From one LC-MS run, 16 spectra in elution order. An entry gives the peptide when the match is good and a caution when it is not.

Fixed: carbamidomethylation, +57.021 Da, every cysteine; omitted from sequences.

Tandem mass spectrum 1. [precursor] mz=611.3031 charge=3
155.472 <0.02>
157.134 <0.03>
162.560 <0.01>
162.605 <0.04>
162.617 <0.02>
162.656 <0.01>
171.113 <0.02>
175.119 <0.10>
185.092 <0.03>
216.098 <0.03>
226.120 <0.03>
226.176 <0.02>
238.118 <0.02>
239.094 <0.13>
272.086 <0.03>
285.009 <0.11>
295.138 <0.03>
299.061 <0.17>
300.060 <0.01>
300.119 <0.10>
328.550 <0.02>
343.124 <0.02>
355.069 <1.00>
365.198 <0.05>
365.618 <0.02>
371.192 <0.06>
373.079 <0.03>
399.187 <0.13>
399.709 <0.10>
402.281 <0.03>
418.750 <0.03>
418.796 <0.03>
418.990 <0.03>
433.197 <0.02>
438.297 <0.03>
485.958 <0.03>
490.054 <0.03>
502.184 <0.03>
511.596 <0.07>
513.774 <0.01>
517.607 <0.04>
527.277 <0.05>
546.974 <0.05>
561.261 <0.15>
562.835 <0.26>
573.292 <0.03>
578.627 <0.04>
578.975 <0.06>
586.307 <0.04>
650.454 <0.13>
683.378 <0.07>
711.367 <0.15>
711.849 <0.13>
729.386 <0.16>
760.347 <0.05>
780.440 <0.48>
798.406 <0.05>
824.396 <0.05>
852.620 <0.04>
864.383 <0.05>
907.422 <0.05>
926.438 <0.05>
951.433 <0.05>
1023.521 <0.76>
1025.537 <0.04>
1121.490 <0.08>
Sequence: AIKPSDVPQS[Phospho]PDDVKR
Certainty: high
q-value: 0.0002
Annotation: 157.134 a2; 175.119 y1; 300.119 int(PSD); 365.198 y6 2+; 399.187 int(PSDV); 399.709 y7-H3PO4 2+; 402.281 y3; 561.261 y9 2+; 711.367 y6-H2O; 729.386 y6; 760.347 y13 2+; 798.406 y7-H3PO4; 824.396 y14 2+; 1023.521 y9-H3PO4; 1121.490 y9

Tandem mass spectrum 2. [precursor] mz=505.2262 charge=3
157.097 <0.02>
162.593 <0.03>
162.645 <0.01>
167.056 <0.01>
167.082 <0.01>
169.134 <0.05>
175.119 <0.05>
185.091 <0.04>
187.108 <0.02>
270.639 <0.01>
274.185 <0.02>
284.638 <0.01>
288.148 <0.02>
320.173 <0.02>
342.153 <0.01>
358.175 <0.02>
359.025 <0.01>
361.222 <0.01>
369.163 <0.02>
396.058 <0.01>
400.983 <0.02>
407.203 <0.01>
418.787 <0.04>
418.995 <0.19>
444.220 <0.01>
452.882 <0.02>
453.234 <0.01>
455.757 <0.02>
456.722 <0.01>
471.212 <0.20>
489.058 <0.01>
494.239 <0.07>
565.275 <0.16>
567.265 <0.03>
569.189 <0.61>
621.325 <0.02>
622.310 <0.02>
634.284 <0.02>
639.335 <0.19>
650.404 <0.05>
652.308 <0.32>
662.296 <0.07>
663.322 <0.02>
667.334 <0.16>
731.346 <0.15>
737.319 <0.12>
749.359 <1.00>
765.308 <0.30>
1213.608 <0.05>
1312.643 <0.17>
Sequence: RMS[Phospho]GGPVPSASMTR
Certainty: very high
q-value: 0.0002
Annotation: 157.097 int(PS-CO); 167.082 int(PS-H2O); 175.119 y1; 185.091 int(PS); 284.638 b6-H3PO4 2+; 288.148 b2; 407.203 y3; 471.212 b5-H3PO4; 494.239 y4; 565.275 y5; 569.189 b5; 652.308 y6; 667.334 b7-H3PO4; 731.346 y7-H2O; 737.319 a7; 749.359 y7; 765.308 b7

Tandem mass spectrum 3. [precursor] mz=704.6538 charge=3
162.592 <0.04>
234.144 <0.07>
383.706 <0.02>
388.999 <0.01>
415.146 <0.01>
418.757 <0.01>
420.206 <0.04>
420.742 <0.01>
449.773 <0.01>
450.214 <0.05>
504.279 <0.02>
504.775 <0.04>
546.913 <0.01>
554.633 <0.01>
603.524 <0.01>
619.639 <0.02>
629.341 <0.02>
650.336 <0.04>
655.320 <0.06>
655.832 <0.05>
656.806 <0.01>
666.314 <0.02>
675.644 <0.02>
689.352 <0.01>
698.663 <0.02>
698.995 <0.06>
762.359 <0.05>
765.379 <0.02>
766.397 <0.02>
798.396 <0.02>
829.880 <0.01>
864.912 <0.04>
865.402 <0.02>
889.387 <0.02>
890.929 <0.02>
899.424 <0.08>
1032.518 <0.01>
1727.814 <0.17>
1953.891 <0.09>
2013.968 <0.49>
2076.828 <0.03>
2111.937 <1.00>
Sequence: S[Phospho]AKSEESLTSLHNVEGESK
Certainty: low
Could also be: SAKS[Phospho]EESLTSLHNVEGESK (very low); SAKSEESLTS[Phospho]LHNVEGESK (very low); SAKSEES[Phospho]LTSLHNVEGESK (very low)
Same sequence; the site is what is uncertain.
Annotation under the best match: 234.144 y2; 420.206 y4; 450.214 y8 2+; 698.663 precursor-H2O 3+; 762.359 y7; 765.379 y14 2+; 864.912 y16-NH3 2+; 890.929 b17-H3PO4 2+; 899.424 y8; 1727.814 y16-H2O; 2111.937 precursor

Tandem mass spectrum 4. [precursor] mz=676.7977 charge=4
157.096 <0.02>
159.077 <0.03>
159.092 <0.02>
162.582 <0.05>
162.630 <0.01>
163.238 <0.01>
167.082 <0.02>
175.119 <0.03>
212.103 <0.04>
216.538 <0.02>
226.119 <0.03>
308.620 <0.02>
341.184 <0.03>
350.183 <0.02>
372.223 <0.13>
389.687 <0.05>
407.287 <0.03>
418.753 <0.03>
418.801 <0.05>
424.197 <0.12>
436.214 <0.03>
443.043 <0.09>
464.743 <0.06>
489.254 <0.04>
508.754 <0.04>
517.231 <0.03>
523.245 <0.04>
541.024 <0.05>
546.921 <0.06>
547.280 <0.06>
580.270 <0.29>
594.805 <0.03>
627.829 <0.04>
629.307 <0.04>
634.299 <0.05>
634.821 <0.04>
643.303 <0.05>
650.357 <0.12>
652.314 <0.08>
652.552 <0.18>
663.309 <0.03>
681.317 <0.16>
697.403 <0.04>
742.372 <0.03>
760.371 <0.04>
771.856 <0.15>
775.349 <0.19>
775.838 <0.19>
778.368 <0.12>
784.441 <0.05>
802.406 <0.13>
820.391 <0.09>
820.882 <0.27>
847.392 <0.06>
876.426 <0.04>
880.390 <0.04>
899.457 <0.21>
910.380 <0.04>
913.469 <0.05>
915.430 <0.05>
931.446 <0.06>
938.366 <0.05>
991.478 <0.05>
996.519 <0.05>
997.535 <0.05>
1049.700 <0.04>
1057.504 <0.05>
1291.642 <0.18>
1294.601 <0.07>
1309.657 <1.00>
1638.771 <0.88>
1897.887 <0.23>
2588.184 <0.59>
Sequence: SGLSFHSAASQHSHDPLS[Phospho]PTGSSSSR
Certainty: high
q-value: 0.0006 | Source protein: Myosin phosphatase Rho-interacting protein isoform X1 (LOC113112024, A0A6P6QIA1) | Residues: 252-277
Annotation: 175.119 y1; 389.687 y8 2+; 424.197 y9-H3PO4 2+; 436.214 y4; 517.231 b15 3+; 523.245 y5; 580.270 y6; 629.307 b6; 652.314 precursor-H3PO4 4+; 663.309 y7-H2O; 681.317 y7; 760.371 y8-H2O; 775.349 b15 2+; 778.368 y8; 847.392 y9-H3PO4; 880.390 y16 2+

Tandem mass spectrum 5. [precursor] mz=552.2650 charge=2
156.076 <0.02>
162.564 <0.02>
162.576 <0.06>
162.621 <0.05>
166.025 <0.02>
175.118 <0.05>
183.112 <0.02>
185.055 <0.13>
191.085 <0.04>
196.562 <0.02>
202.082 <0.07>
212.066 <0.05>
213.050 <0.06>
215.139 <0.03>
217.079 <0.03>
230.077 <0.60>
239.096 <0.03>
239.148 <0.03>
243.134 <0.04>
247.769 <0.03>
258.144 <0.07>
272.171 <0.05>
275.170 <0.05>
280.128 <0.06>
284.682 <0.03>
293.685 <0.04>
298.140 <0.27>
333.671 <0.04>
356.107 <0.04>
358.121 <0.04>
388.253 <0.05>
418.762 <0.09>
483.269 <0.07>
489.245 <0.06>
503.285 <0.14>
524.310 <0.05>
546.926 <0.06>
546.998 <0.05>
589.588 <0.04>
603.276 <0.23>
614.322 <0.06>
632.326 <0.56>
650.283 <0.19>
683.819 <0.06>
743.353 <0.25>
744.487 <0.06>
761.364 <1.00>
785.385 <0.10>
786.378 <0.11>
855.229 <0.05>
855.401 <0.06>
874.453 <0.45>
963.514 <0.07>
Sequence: DNIEEDLQK
Certainty: very high
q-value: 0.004
Annotation: 202.082 a2; 212.066 b2-H2O; 213.050 b2-NH3; 215.139 int(IE-CO); 230.077 b2; 243.134 int(IE); 258.144 y2-NH3; 275.170 y2; 388.253 y3; 503.285 y4; 614.322 y5-H2O; 632.326 y5; 743.353 y6-H2O; 761.364 y6; 874.453 y7

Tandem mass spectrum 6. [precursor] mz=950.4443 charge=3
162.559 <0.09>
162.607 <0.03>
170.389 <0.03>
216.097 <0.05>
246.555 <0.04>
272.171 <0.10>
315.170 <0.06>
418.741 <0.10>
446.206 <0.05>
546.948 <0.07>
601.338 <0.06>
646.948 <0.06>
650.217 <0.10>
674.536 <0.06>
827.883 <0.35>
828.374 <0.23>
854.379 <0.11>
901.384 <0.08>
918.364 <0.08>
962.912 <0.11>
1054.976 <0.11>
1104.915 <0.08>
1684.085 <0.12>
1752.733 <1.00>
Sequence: SAGVGQQLALTAPPSSSSSPSPHHES[Phospho]PR
Certainty: very low
Could also be: SAGVGQQLALTAPPSSSSSPS[Phospho]PHHESPR (very low); SAGVGQQLALTAPPSSSSS[Phospho]PSPHHESPR (very low)
Same sequence; the site is what is uncertain.
Annotation under the best match: 216.097 b3; 272.171 y2; 315.170 b4; 827.883 y16-H3PO4 2+; 962.912 y18 2+; 1054.976 y20 2+; 1752.733 y16

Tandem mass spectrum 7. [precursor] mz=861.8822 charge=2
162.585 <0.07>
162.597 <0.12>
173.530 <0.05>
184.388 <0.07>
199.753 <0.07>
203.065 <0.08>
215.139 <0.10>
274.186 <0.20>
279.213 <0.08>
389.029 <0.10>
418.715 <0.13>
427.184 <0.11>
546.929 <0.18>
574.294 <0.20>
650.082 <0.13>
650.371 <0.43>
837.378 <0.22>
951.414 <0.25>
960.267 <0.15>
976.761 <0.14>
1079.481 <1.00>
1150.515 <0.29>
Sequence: ELSDQAGADFDNADVR
Certainty: high
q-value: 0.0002 | Source protein: Heat shock 70 kDa protein 12A (hspa12a, A0A6P6R8L2) | Residues: 181-196
Annotation: 203.065 int(SD); 215.139 a2; 274.186 y2; 427.184 b4-H2O; 574.294 y5; 951.414 y8; 1079.481 y10; 1150.515 y11

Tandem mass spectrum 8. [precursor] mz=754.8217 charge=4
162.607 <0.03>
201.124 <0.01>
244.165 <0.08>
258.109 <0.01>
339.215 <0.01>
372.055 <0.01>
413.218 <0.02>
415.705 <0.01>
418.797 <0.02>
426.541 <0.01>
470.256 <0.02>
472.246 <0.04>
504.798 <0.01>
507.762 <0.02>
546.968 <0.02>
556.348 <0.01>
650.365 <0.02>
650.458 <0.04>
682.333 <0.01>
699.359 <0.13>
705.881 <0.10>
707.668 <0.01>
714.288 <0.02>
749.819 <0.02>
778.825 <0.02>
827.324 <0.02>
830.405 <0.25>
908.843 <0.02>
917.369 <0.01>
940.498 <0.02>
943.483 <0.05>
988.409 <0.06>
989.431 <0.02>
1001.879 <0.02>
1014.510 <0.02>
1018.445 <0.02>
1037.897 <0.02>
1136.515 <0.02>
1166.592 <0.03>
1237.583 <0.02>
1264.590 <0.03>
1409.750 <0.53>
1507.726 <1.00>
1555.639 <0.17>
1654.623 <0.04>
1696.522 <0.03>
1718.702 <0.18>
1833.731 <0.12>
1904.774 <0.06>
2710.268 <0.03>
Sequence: RPMGSLGMLAADYGAGS[Phospho]DEEEEEKHEK
Certainty: high
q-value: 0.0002
Annotation: 258.109 int(AAD); 413.218 y3; 415.705 b8 2+; 472.246 b9 2+; 507.762 b10 2+; 682.333 b13 2+; 699.359 b7; 714.288 y12-H3PO4 2+; 749.819 y13-H3PO4 2+; 827.324 y14 2+; 830.405 b8; 908.843 y15 2+; 917.369 y16-H3PO4 2+; 943.483 b9; 988.409 y18-H3PO4 2+; 1001.879 y17 2+; 1014.510 b10; 1555.639 y14-H3PO4; 1718.702 y15-H3PO4; 1833.731 y16-H3PO4; 1904.774 y17-H3PO4

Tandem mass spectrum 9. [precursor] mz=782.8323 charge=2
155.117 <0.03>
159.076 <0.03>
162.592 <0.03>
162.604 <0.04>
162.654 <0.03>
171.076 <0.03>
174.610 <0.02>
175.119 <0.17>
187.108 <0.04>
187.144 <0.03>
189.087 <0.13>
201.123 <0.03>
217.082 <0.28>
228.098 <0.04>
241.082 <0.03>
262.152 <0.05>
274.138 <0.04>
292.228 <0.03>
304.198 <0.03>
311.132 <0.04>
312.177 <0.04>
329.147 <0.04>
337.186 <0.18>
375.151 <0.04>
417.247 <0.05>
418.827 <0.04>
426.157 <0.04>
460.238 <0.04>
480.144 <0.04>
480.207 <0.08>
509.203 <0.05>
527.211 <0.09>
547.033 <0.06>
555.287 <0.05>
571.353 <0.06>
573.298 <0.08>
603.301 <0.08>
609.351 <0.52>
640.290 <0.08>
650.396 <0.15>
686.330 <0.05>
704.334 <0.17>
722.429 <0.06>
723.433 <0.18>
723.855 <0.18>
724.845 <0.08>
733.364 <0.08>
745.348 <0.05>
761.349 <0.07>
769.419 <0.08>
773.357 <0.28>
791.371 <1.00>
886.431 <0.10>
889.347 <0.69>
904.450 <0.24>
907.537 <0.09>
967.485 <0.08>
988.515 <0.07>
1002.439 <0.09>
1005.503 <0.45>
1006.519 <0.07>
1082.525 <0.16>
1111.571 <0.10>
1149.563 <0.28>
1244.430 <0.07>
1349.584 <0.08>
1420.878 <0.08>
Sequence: SETGSTISMSS[Phospho]LER
Certainty: low
Could also be: SETGSTISMS[Phospho]SLER (low)
Same sequence; the site is what is uncertain.
Annotation under the best match: 159.076 int(TG); 175.119 y1; 189.087 a2; 201.123 int(IS); 217.082 b2; 375.151 b4; 417.247 y3; 573.298 y5-H3PO4; 704.334 y6-H3PO4; 791.371 y7-H3PO4; 889.347 y7; 904.450 y8-H3PO4; 1002.439 y8; 1005.503 y9-H3PO4; 1149.563 y11-H3PO4

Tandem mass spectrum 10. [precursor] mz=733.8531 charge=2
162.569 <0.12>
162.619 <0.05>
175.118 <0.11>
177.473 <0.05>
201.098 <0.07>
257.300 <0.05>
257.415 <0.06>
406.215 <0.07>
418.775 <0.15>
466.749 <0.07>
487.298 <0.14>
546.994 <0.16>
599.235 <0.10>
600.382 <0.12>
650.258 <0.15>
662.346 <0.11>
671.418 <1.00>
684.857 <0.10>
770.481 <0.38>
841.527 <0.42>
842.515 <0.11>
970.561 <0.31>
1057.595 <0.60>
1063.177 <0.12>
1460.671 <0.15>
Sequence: NS[Phospho]QSEAVALQAIR
Certainty: very high
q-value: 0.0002
Annotation: 175.118 y1; 487.298 y4; 599.235 b6-H3PO4; 600.382 y5; 671.418 y6; 684.857 precursor-H3PO4 2+; 770.481 y7; 841.527 y8; 970.561 y9; 1057.595 y10

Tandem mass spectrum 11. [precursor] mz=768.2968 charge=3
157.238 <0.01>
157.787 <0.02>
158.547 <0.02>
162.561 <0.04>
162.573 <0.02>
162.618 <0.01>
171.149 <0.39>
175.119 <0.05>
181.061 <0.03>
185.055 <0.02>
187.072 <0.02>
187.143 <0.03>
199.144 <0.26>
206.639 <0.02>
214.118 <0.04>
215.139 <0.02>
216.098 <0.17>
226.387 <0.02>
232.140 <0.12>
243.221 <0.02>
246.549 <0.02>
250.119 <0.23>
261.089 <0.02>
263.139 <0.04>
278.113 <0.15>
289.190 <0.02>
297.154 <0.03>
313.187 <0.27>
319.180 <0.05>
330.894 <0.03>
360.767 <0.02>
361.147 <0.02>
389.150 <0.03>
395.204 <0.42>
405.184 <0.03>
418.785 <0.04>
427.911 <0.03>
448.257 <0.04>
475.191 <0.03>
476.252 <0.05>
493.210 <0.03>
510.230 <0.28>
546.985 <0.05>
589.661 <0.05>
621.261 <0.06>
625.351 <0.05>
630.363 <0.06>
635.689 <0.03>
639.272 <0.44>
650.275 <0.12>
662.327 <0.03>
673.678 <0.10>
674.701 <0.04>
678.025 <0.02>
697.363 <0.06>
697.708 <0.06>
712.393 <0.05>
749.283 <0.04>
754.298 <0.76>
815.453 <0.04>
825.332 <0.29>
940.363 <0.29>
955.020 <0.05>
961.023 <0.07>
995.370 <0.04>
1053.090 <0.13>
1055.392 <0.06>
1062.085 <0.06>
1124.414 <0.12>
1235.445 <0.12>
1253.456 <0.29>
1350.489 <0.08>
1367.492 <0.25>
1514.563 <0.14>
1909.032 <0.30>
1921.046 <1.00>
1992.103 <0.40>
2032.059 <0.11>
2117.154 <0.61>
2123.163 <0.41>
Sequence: VVNYSQFNES[Phospho]DDADEDYGR
Certainty: very high
Annotation: 171.149 a2; 175.119 y1; 187.072 int(DA); 199.144 b2; 214.118 int(VN); 216.098 int(SQ); 232.140 y2; 250.119 int(NY-CO); 278.113 int(NY); 313.187 b3; 395.204 y3; 448.257 a4; 476.252 b4; 510.230 y4; 621.261 y5-H2O; 639.272 y5; 754.298 y6; 825.332 y7; 940.363 y8; 1055.392 y9; 1124.414 y10-H3PO4; 1253.456 y11-H3PO4; 1367.492 y12-H3PO4; 1514.563 y13-H3PO4

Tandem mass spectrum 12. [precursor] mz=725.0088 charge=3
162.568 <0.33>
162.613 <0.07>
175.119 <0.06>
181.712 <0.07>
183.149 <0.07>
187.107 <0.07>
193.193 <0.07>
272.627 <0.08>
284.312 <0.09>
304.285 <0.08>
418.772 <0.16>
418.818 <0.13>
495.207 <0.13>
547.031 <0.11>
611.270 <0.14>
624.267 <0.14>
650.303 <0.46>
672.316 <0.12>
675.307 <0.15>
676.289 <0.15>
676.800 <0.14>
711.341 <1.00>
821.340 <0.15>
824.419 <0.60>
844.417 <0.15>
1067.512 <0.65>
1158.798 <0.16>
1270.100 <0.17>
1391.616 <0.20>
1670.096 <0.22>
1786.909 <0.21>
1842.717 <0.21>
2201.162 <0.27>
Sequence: KHSGS[Phospho]LMVSVDQLNTSFSR
Certainty: low
Could also be: KHS[Phospho]GSLMVSVDQLNTSFSR (low)
Same sequence; the site is what is uncertain.
Annotation under the best match: 175.119 y1; 187.107 int(VS); 611.270 b11 2+; 711.341 y6; 821.340 b7; 824.419 y7; 1067.512 y9

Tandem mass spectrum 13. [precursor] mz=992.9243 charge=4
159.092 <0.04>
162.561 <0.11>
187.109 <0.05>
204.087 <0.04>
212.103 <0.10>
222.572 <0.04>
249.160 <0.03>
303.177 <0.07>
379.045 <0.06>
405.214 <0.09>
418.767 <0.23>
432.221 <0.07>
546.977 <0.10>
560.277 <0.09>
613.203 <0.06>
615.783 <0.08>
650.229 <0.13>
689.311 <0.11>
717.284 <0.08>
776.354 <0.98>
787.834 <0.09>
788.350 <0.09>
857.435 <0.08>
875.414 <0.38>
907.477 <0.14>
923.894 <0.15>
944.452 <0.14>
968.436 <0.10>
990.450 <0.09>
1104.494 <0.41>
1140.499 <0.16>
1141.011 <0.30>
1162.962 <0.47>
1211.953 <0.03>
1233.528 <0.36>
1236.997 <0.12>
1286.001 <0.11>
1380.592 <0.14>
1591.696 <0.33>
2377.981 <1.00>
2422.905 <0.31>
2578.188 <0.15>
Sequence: SVVGHDVNVKVES[Phospho]EGDDWETDPNFENDVSEQEQR
Certainty: high
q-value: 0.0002
Annotation: 159.092 imm W; 187.109 b2; 212.103 int(PN); 303.177 y2; 432.221 y3; 560.277 y4; 689.311 y5; 717.284 int(PNFEND); 776.354 y6; 787.834 y13-NH3 2+; 875.414 y7; 907.477 b9; 923.894 b17 2+; 968.436 precursor-H3PO4 4+; 990.450 y8; 1104.494 y9; 1140.499 b21-H3PO4 2+; 1233.528 y10; 1380.592 y11; 1591.696 y13; 2377.981 b21

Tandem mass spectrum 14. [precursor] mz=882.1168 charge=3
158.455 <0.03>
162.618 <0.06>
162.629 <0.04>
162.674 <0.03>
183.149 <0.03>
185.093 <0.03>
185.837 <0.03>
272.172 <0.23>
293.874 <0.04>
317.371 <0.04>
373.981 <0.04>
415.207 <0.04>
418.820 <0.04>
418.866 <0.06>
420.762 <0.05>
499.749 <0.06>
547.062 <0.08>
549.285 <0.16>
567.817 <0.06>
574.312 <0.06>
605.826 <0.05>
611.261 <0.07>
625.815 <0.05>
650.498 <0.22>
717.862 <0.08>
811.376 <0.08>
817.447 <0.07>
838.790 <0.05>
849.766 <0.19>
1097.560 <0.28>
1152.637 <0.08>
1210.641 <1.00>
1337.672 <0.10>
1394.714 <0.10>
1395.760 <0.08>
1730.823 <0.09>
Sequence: LPEFRPEEVLPSPTLQSLATS[Phospho]PR
Certainty: high
Annotation: 183.149 a2; 185.093 int(PS); 272.172 y2; 499.749 b8 2+; 549.285 b9 2+; 605.826 b10 2+; 611.261 y5; 625.815 y11 2+; 717.862 y13 2+; 811.376 y7; 1097.560 b9; 1152.637 y11-H3PO4; 1210.641 b10; 1337.672 y12; 1394.714 b12

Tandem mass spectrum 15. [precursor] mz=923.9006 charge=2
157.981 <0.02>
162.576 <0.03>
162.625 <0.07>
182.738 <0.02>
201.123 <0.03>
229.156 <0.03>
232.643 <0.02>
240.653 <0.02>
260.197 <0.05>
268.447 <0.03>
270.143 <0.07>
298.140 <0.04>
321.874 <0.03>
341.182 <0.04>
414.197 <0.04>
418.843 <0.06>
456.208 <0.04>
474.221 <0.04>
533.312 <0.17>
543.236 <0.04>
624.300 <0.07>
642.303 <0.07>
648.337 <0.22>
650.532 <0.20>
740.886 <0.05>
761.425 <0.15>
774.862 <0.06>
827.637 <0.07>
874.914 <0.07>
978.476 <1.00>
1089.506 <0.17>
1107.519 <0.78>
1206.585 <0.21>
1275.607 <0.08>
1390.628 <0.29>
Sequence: LSSADS[Phospho]VEGCLDCLLK
Certainty: high
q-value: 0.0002
Annotation: 201.123 b2; 260.197 y2; 270.143 b3-H2O; 341.182 b4-H2O; 456.208 b5-H2O; 474.221 b5; 533.312 y4; 543.236 b6-H3PO4; 642.303 b7-H3PO4; 648.337 y5; 761.425 y6; 774.862 y14-H3PO4 2+; 874.914 precursor-H3PO4 2+; 978.476 y8; 1089.506 y9-H2O; 1107.519 y9; 1206.585 y10; 1275.607 y11-H3PO4; 1390.628 y12-H3PO4

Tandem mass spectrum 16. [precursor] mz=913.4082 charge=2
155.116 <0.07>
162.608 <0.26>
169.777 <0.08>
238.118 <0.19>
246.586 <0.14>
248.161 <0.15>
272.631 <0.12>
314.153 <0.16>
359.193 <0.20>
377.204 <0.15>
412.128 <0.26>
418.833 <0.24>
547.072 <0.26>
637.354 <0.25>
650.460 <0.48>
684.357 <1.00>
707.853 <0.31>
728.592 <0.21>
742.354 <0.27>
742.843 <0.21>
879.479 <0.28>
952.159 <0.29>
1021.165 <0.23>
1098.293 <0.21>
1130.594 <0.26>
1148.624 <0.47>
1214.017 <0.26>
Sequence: MLS[Phospho]PASS[Phospho]LELFIETK
Certainty: low
Could also be: MLS[Phospho]PAS[Phospho]SLELFIETK (very low)
Same sequence; the site is what is uncertain.
Source protein: Transcription factor HIVEP2-like (LOC113120729, A0A6P6RN56) | Residues: 1353-1367
Annotation under the best match: 248.161 y2; 314.153 b3-H3PO4; 359.193 y3-H2O; 377.204 y3; 412.128 b3; 637.354 y5; 707.853 y12 2+; 742.354 y13-H3PO4 2+; 879.479 y7; 1148.624 y10-H3PO4

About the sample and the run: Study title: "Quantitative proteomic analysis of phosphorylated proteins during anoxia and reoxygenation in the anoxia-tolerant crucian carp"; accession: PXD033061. Organism(s): Carassius carassius. Digestion protease: trypsin. Mass spectrometer used: Q Exactive.